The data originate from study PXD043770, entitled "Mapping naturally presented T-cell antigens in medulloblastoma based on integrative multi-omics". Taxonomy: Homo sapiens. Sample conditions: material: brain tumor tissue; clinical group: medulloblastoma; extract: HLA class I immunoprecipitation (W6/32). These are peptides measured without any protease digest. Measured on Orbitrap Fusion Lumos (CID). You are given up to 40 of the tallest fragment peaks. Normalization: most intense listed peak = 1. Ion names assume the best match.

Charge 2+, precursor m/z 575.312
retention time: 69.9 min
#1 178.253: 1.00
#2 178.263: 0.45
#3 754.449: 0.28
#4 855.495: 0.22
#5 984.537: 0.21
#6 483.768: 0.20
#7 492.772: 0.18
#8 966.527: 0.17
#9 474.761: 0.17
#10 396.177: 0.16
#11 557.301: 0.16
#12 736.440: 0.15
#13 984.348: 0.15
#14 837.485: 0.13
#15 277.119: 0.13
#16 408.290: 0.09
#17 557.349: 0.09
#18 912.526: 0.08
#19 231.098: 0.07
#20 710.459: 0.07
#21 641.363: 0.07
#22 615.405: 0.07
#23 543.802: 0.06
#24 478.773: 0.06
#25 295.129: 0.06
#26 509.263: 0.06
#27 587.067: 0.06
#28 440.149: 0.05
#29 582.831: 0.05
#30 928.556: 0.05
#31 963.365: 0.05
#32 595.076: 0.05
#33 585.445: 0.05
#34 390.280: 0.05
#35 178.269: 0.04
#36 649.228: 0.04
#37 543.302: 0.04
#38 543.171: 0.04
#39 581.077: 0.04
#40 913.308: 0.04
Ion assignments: {"y2+ +EF": 295.13, "y3+ +T": 396.18, "y4+ +L": 509.26, "b5+": 641.36, "b6+ +L": 754.45, "b7+ +T": 855.50, "b8+ +E": 984.54, "b8++": 492.77, "y2-H2O+": 277.12, "b6-H2O+": 736.44, "b7-H2O+": 837.49, "b8-H2O+": 966.53, "b8-H2O++": 483.77}
Possible peptides:
#1 EIRELLTEF [0.99]
Modifications: none
Formula: C52H84N12O17
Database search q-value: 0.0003
Protein match: Elongation factor Tu, mitochondrial (TUFM, P49411)
Position in protein: 201-209
Organism: Homo sapiens
Order not shown by the fragments: E1-L5